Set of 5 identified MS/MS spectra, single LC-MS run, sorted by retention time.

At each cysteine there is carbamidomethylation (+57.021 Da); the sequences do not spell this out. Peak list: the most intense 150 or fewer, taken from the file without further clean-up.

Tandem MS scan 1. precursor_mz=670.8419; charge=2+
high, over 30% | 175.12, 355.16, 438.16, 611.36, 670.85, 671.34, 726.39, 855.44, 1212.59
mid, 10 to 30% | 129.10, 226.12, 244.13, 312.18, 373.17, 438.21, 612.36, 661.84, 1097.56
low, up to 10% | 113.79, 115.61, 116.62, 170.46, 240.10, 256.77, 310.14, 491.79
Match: KDEIEN(deam)SIVHR
Probability: 0.99
Could also be: none
Precursor error: -2.9 ppm
Matched intensity: 75%
Bond coverage: 8 of 10
Measured neutral mass: 1339.669 Da
Residues the ladder does not order: S7-V9
Peak labels: 175.12 y1 | 226.12 b2-H2O | 244.13 b2 | 312.18 y2 | 355.16 b3-H2O | 373.17 b3 | 611.36 y5 | 612.36 y5 isotope | 661.84 parent-H2O++ | 670.85 parent++ | 726.39 y6 | 855.44 y7 | 1097.56 y9 | 1212.59 y10

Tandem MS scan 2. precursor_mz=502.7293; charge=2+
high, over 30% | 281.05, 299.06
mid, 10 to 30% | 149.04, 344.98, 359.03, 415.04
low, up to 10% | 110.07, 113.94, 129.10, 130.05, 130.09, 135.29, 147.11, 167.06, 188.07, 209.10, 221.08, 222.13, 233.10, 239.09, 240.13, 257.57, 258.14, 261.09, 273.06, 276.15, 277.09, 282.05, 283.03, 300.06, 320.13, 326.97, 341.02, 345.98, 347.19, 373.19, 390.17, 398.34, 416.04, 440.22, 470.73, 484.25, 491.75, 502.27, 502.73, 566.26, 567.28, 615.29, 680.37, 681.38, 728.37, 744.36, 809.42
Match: M(ox)ELMHAEK
Probability: 0.90
Could also be: none
Precursor error: -2.6 ppm
Matched intensity: 11%
Bond coverage: 6 of 7
Measured neutral mass: 1003.444 Da
Residues the ladder does not order: M1-E2
Peak labels: 110.07 imm(H) | 129.10 y1-H2O | 130.09 y1-NH3 | 147.11 y1 | 258.14 y2-H2O | 276.15 y2 | 277.09 b2 | 347.19 y3 | 390.17 b3 | 470.73 parent-CH4SO++ | 484.25 y4 | 502.73 parent++ | 615.29 y5 | 728.37 y6

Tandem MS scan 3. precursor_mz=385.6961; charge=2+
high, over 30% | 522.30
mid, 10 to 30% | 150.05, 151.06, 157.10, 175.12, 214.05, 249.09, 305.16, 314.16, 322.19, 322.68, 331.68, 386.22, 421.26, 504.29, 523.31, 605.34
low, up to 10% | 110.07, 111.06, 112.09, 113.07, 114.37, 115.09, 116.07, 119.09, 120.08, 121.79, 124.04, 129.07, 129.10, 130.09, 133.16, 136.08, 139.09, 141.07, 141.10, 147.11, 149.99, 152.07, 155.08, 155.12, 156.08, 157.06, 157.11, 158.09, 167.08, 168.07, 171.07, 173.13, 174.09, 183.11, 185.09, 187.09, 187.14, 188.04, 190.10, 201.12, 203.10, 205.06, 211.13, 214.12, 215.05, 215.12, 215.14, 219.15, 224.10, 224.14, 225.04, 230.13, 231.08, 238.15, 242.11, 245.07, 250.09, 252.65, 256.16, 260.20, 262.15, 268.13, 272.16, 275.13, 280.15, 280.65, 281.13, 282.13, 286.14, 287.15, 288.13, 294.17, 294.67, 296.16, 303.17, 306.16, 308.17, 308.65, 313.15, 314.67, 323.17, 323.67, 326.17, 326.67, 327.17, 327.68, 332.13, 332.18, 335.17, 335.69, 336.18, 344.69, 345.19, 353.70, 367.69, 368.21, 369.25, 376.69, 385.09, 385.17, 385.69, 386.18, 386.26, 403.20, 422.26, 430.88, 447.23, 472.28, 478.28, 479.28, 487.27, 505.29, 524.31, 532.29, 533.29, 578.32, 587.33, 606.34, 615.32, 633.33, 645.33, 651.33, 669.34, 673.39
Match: TM(ox)TVFR
Probability: 0.99
Could also be: none
Precursor error: -2.1 ppm
Matched intensity: 50%
Bond coverage: 5 of 5
Measured neutral mass: 769.378 Da
Residues the ladder does not order: none
Peak labels: 112.09 imm(R-NH3) | 120.08 imm(F) | 157.11 y1-H2O | 158.09 y1-NH3 | 173.13 TV-CO internal | 175.12 y1 | 183.11 TV-H2O internal | 185.09 b2-CH4SO | 201.12 TV internal | 231.08 b2-H2O | 249.09 b2 | 250.09 b2 isotope | 252.65 y4-H2O++ | 286.14 b3-CH4SO | 303.17 y5-CH4SO++ | 305.16 y2-NH3 | 306.16 y2-NH3 isotope | 322.19 y2 | 326.17 y5-H2O++ | 326.67 y5-H2O++ isotope | 332.13 b3-H2O | 335.17 y5++ | 353.70 parent-CH4SO++ | 376.69 parent-H2O++ | 421.26 y3 | 422.26 y3 isotope | 504.29 y4-H2O | 522.30 y4 | 523.31 y4 isotope | 524.31 y4 2nd isotope | 605.34 y5-CH4SO | 606.34 y5-CH4SO isotope | 651.33 y5-H2O | 669.34 y5

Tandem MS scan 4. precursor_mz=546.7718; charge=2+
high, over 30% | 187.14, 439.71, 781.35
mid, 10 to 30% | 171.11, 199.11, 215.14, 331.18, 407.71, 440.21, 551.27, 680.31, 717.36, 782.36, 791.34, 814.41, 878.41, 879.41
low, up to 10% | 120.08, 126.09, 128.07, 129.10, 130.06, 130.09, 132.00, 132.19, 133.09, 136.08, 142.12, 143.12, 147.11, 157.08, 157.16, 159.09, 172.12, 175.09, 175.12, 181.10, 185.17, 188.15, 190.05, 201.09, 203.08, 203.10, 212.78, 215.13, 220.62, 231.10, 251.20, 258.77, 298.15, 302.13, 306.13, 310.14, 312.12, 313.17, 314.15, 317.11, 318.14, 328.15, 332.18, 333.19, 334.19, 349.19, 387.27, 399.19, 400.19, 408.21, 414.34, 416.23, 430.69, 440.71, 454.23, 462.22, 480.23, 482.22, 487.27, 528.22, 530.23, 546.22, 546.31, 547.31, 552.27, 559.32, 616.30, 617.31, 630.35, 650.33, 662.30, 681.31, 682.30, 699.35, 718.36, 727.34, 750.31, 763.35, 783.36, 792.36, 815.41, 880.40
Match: TLPTEAM(ox)WK
Probability: 0.99
Could also be: none
Precursor error: -2.8 ppm
Matched intensity: 79%
Bond coverage: 7 of 8
Measured neutral mass: 1091.529 Da
Residues the ladder does not order: T1-L2
Peak labels: 129.10 y1-H2O | 130.09 y1-NH3 | 147.11 y1 | 159.09 imm(W) | 171.11 PT-CO internal | 172.12 PT-CO internal isotope | 181.10 PT-H2O internal | 187.14 a2 | 188.15 a2 isotope | 199.11 PT internal | 201.09 EA internal | 203.10 TE-CO internal | 215.14 b2 | 231.10 TE internal | 302.13 TEA internal | 310.14 PTE-H2O internal | 328.15 PTE internal | 333.19 y2 | 334.19 y2 isotope | 399.19 PTEA internal | 400.19 PTEA internal isotope | 407.71 y7-CH4SO++ | 408.21 y7-CH4SO++ isotope | 416.23 y3-CH4SO | 439.71 y7++ | 440.21 y7++ isotope | 440.71 y7++ 2nd isotope | 462.22 y3-H2O | 480.23 y3 | 487.27 y4-CH4SO | 546.22 PTEAM(ox) internal | 551.27 y4 | 552.27 y4 isotope | 616.30 y5-CH4SO | 617.31 y5-CH4SO isotope | 662.30 y5-H2O | 680.31 y5 | 681.31 y5 isotope | 717.36 y6-CH4SO | 718.36 y6-CH4SO isotope | 781.35 y6 | 782.36 y6 isotope | 783.36 y6 2nd isotope | 814.41 y7-CH4SO | 815.41 y7-CH4SO isotope | 878.41 y7 | 879.41 y7 isotope

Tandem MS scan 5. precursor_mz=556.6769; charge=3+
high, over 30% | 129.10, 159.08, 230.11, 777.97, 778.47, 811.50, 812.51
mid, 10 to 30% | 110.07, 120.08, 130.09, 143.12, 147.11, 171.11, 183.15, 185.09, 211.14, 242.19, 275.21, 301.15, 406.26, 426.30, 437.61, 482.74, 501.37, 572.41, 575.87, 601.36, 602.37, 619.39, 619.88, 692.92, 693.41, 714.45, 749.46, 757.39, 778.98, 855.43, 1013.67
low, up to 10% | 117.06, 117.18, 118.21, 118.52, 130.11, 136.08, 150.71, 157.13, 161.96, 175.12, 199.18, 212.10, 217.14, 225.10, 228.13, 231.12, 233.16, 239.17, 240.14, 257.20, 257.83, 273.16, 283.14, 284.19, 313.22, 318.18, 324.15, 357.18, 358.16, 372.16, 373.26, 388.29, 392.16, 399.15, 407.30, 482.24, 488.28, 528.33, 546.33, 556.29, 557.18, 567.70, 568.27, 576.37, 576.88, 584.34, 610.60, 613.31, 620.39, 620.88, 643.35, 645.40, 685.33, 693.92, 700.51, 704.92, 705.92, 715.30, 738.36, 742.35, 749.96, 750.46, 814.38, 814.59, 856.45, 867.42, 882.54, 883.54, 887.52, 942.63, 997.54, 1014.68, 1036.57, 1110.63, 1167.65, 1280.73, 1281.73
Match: IGLFSHAEIKAIIKK
Probability: 0.99
Could also be: none
Precursor error: -2.7 ppm
Matched intensity: 44%
Bond coverage: 14 of 14
Measured neutral mass: 1667.009 Da
Residues the ladder does not order: none
Peak labels: 110.07 imm(H) | 120.08 imm(F) | 129.10 y1-H2O | 130.09 y1-NH3 | 130.11 y1-H2O isotope | 143.12 a2 | 147.11 y1 | 171.11 b2 | 257.20 y2-H2O | 275.21 y2 | 284.19 b3 | 318.18 GLF internal | 372.16 FSH internal | 388.29 y3 | 407.30 y7++ | 426.30 IKAI internal | 501.37 y4 | 572.41 y5 | 575.87 y10++ | 576.37 y10++ isotope | 576.88 y10++ 2nd isotope | 584.34 b11++ | 619.39 y11++ | 692.92 y12++ | 700.51 y6 | 749.46 y13++ | 749.96 y13++ isotope | 750.46 y13++ 2nd isotope | 777.97 y14++ | 778.47 y14++ isotope | 778.98 y14++ 2nd isotope | 855.43 b8 | 856.45 b8 isotope | 942.63 y8 | 1013.67 y9 | 1014.68 y9 isotope | 1167.65 b11 | 1280.73 b12 | 1281.73 b12 isotope

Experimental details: Organism(s): Homo sapiens. Digestion enzyme: trypsin. Fragmented by HCD.